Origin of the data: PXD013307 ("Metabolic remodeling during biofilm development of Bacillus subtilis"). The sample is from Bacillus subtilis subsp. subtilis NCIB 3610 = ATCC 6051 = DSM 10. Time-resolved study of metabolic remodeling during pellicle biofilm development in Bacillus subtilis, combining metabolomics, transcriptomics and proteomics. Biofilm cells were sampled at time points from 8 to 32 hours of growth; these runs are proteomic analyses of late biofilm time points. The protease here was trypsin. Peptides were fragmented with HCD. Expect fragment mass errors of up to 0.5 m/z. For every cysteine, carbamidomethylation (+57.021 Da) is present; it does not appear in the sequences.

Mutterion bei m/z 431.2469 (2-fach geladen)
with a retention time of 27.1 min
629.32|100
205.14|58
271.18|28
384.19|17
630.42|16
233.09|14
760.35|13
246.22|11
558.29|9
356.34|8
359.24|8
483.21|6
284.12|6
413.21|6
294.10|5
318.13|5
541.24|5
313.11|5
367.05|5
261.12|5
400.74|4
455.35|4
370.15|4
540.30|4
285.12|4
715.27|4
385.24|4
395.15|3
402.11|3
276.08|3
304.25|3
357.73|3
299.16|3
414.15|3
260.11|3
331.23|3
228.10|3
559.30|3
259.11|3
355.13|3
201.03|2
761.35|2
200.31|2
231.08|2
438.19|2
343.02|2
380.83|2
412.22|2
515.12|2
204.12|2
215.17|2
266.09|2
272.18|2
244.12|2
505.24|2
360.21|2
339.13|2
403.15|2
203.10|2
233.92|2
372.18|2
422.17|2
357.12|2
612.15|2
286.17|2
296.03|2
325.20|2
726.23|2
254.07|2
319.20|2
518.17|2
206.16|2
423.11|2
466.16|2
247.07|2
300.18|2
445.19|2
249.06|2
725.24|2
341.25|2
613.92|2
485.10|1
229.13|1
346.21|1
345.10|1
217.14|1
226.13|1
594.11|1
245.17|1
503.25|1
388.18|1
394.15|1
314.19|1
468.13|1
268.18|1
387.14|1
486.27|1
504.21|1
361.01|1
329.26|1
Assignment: TMAQALVK (confidence 99%)
Molecular formula: C37H68N10O11S | Calculated mass: 860.4790 Da | Mass error: +0.3 ppm | Explained intensity: 50% | Backbone bonds with an ion: 6 of 7 | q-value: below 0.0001 | Taxon: Bacillus subtilis | Neutral mass: 860.479 Da | Stretches of unproven order: Q4-A5
Fragment matches: 205.14 -> a2; 228.10 -> y2-H2O; 233.09 -> b2; 246.22 -> y2; 276.08 -> a3; 359.24 -> y3; 360.21 -> y3 iso1; 413.21 -> y4-NH3; 558.29 -> y5; 559.30 -> y5 iso1; 629.32 -> y6; 630.42 -> y6 iso1; 715.27 -> b7; 760.35 -> y7; 761.35 -> y7 iso1